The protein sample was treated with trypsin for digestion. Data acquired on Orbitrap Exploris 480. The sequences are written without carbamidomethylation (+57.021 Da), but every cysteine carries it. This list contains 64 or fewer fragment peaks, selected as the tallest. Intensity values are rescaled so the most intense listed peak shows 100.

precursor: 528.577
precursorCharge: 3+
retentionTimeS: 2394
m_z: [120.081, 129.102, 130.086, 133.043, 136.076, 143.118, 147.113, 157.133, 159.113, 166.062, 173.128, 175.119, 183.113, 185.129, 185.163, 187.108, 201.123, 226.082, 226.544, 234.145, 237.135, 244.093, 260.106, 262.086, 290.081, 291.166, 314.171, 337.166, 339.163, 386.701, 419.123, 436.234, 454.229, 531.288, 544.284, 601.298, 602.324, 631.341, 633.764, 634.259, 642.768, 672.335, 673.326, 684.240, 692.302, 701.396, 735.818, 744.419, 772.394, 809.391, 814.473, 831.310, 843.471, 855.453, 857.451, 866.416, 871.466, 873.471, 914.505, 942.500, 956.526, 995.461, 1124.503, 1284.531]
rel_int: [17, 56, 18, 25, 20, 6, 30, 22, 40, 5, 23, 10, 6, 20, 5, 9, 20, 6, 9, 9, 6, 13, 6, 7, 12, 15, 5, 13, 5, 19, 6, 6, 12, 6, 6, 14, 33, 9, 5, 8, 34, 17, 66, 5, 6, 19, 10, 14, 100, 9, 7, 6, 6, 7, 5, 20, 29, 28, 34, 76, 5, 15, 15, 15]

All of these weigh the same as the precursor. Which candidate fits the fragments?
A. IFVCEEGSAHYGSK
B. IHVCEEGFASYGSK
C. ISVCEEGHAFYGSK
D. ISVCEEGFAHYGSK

Pick C, ISVCEEGHAFYGSK. Count the b and y ions that match: 5 for A, 5 for B, 15 for C and 13 for D.

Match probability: 0.99
Fragment matches: {"imm F": 120.081, "y1-H2O": 129.102, "y1-NH3": 130.086, "imm C(cam)": 133.043, "imm Y": 136.076, "y1": 147.113, "a2": 173.128, "b2-H2O": 183.113, "b2": 201.123, "y2": 234.145, "y3": 291.166, "int(CEE)": 419.123, "y4": 454.229, "y5": 601.298, "y11-H2O++": 633.764, "y11-NH3++": 634.259, "y11++": 642.768, "y6": 672.335, "y12++": 692.302, "y13++": 735.818, "y7": 809.391, "y8": 866.416, "y9": 995.461, "y10": 1124.503, "y11": 1284.531}
Apparently also in the isolation window: ENLVAQVER, 2+, precursor 529.29. Ions: y1 175.119, b2 244.093, y4 531.288, y5 602.324, y6 701.396, y7 814.473